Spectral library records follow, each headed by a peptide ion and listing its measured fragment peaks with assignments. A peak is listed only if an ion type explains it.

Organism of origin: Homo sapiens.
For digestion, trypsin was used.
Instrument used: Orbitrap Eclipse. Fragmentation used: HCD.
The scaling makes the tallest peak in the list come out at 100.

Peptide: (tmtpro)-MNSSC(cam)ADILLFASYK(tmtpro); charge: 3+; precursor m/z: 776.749
- 1070.45 (rel. 100.00) [b7+]
- 451.32 (rel. 48.12) [y1+]
- 701.41 (rel. 33.79) [y3+]
- 614.38 (rel. 23.85) [y2+]
- 1183.54 (rel. 23.75) [b8+]
- 772.45 (rel. 23.47) [y4+]
- 724.36 (rel. 23.25) [b4+]
- 919.52 (rel. 18.88) [y5+]
- 347.10 (rel. 17.86) [int. C(cam)AD]
- 637.33 (rel. 12.51) [b3+]
- 120.08 (rel. 10.72) [immonium F]
- 706.35 (rel. 10.38) [b4-H2O+]
- 1296.62 (rel. 10.15) [b9+]
- 550.30 (rel. 9.53) [b2+]
- 305.21 (rel. 8.04) [tag ion]
- 436.25 (rel. 7.67) [b1+]
- 955.43 (rel. 7.43) [b6+]
- 884.39 (rel. 6.59) [b5+]
- 1032.60 (rel. 6.31) [y6+]
Assignment confidence: very likely

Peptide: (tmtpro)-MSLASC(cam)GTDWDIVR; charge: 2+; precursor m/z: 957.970
- 688.38 (rel. 100.00) [y5+]
- 387.27 (rel. 99.39) [y3+]
- 175.12 (rel. 57.25) [y1+]
- 436.25 (rel. 35.41) [b1+]
- 305.21 (rel. 32.16) [tag ion]
- 523.29 (rel. 21.44) [b2+]
- 707.41 (rel. 21.32) [b4+]
- 636.37 (rel. 21.29) [b3+]
- 408.26 (rel. 17.52) [a1+]
- 1227.56 (rel. 11.16) [b9+]
- 257.16 (rel. 10.32) [y2-NH3+]
- 502.30 (rel. 9.71) [y4+]
- 274.19 (rel. 9.70) [y2+]
- 159.09 (rel. 9.55) [immonium W]
Assignment confidence: near certain

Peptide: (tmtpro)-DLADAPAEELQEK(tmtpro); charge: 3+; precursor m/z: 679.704
- 790.42 (rel. 100.00) [b5+]
- 719.39 (rel. 67.97) [b4+]
- 451.32 (rel. 53.86) [y1+]
- 580.36 (rel. 37.16) [y2+]
- 298.14 (rel. 29.49) [int. PAE]
- 708.42 (rel. 22.78) [y3+]
- 427.18 (rel. 16.89) [int. PAEE]
- 691.39 (rel. 16.81) [y3-NH3+]
- 169.10 (rel. 15.43) [int. AP]
- 420.24 (rel. 12.72) [b1+]
- 604.36 (rel. 10.88) [b3+]
- 305.21 (rel. 10.05) [tag ion]
- 533.32 (rel. 9.88) [b2+]
- 958.51 (rel. 9.07) [b7+]
- 1216.60 (rel. 8.82) [b9+]
- 259.09 (rel. 8.69) [int. EE]
- 821.50 (rel. 7.37) [y4+]
- 345.71 (rel. 7.26) [y3-H2O++]
- 141.10 (rel. 7.17) [int. AP-CO]
- 241.08 (rel. 6.91) [int. EE-H2O]
- 1087.55 (rel. 6.77) [b8+]
- 562.35 (rel. 6.37) [y2-H2O+]
- 762.43 (rel. 4.73) [a5+]
- 690.41 (rel. 4.43) [y3-H2O+]
Assignment confidence: near certain

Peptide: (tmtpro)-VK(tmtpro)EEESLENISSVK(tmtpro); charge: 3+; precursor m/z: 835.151
- 451.32 (rel. 100.00) [y1+]
- 724.45 (rel. 81.65) [y4+]
- 776.94 (rel. 65.16) [b8++]
- 655.87 (rel. 52.50) [b6++]
- 404.28 (rel. 40.25) [b1+]
- 305.21 (rel. 32.28) [tag ion]
- 637.42 (rel. 29.23) [y3+]
- 612.36 (rel. 28.72) [b5++]
- 712.41 (rel. 26.82) [b7++]
- 890.50 (rel. 26.04) [b10++]
- 837.53 (rel. 22.32) [y5+]
- 550.39 (rel. 21.06) [y2+]
- 951.57 (rel. 20.91) [y6+]
- 376.29 (rel. 18.25) [a1+]
- 925.01 (rel. 15.66) [b11-H2O++]
- 829.47 (rel. 13.16) [parent-NH3+++]
- 547.84 (rel. 13.01) [b4++]
- 1080.62 (rel. 12.42) [y7+]
- 703.41 (rel. 11.35) [b7-H2O++]
Assignment confidence: near certain

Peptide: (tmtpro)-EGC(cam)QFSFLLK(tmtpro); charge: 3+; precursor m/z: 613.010
- 451.32 (rel. 100.00) [y1+]
- 564.40 (rel. 87.35) [y2+]
- 120.08 (rel. 66.46) [immonium F]
- 779.36 (rel. 61.57) [b4+]
- 651.31 (rel. 42.21) [b3+]
- 995.45 (rel. 41.33) [b6-H2O+]
- 677.49 (rel. 26.71) [y3+]
- 491.28 (rel. 24.08) [b2+]
- 434.26 (rel. 19.71) [b1+]
- 1013.46 (rel. 16.93) [b6+]
- 824.55 (rel. 10.73) [y4+]
- 926.43 (rel. 9.86) [b5+]
- 305.21 (rel. 9.03) [tag ion]
- 1160.53 (rel. 8.51) [b7+]
- 207.11 (rel. 8.28) [int. FS-CO]
- 911.58 (rel. 7.95) [y5+]
- 751.37 (rel. 7.59) [a4+]
- 623.31 (rel. 7.57) [a3+]
- 217.10 (rel. 7.31) [int. FS-H2O]
- 235.11 (rel. 6.80) [int. FS]
- 1142.52 (rel. 5.87) [b7-H2O+]
Assignment confidence: near certain

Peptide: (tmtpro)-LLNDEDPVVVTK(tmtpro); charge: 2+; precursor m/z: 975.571
- 1004.52 (rel. 100.00) [b6+]
- 946.62 (rel. 76.45) [y6+]
- 418.30 (rel. 70.28) [b1+]
- 451.32 (rel. 50.43) [y1+]
- 552.37 (rel. 48.71) [y2+]
- 760.45 (rel. 47.70) [b4+]
- 651.43 (rel. 47.60) [y3+]
- 1299.71 (rel. 35.86) [b9+]
- 750.50 (rel. 34.55) [y4+]
- 531.38 (rel. 32.95) [b2+]
- 305.21 (rel. 30.64) [tag ion]
- 390.30 (rel. 23.67) [a1+]
- 1200.64 (rel. 19.47) [b8+]
- 645.42 (rel. 15.43) [b3+]
Assignment confidence: near certain